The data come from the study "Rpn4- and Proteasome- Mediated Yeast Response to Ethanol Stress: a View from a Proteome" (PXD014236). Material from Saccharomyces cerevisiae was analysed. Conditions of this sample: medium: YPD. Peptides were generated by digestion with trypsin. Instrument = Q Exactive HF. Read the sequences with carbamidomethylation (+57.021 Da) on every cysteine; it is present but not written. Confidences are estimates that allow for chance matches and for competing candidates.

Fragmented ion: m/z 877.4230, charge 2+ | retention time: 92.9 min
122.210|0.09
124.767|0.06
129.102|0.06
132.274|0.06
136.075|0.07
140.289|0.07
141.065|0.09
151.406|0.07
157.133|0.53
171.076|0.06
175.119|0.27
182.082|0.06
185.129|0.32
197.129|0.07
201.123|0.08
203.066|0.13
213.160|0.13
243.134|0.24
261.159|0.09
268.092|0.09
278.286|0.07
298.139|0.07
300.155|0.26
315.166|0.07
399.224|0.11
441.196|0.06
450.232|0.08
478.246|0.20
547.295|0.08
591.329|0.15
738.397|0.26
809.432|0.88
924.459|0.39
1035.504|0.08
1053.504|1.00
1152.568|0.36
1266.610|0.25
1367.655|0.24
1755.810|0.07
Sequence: ALDSTNVEDAFLTMAR
ID confidence: almost certain
Elemental formula: C74H120N20O27S | Intensity explained: 75% | Backbone bonds with an ion: 12 of 15 | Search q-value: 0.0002 | Organism: Saccharomyces cerevisiae | Measured neutral mass: 1752.831 Da
Annotated peaks:
| m/z | ion |
|---|---|
| 157.13 | a2 |
| 175.12 | y1 |
| 185.13 | b2 |
| 203.07 | internal-DS |
| 261.16 | internal-FL |
| 300.16 | b3 |
| 315.17 | internal-TNV |
| 478.25 | y4 |
| 591.33 | y5 |
| 738.40 | y6 |
| 809.43 | y7 |
| 924.46 | y8 |
| 1035.50 | y9-H2O |
| 1053.50 | y9 |
| 1152.57 | y10 |
| 1266.61 | y11 |
| 1367.66 | y12 |